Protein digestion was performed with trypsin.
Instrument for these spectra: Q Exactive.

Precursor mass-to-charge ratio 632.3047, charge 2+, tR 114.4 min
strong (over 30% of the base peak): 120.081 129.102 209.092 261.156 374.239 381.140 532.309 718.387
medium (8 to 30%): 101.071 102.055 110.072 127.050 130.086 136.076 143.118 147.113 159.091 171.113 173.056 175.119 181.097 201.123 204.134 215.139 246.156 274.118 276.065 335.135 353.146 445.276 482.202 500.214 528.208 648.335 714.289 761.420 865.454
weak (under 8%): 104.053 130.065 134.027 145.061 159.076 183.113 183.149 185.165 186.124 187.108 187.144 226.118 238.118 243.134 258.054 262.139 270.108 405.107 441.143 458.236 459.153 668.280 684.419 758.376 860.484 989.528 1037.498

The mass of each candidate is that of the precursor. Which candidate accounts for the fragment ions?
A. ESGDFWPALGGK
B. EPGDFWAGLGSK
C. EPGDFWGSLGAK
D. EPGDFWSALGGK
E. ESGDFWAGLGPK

Option D.

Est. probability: 99%
Ion assignments: a1+ 102.055; imm(F) 120.081; y1-H2O+ 129.102; y1-NH3+ 130.086; internal LG-CO 143.118; internal GD-CO 145.061; y1+ 147.113; internal SA 159.076; imm(W) 159.091; internal LG 171.113; internal GD 173.056; y2-H2O+ 186.124; y2-NH3+ 187.108; y2+ 204.134; b2-H2O+ 209.092; y3+ 261.156; internal PGD 270.108; internal WS 274.118; y4+ 374.239; b4-H2O+ 381.140; y5+ 445.276; internal WSAL 458.236; b5-H2O+ 528.208; y6+ 532.309; b6-H2O+ 714.289; y7+ 718.387; y8+ 865.454; y10+ 1037.498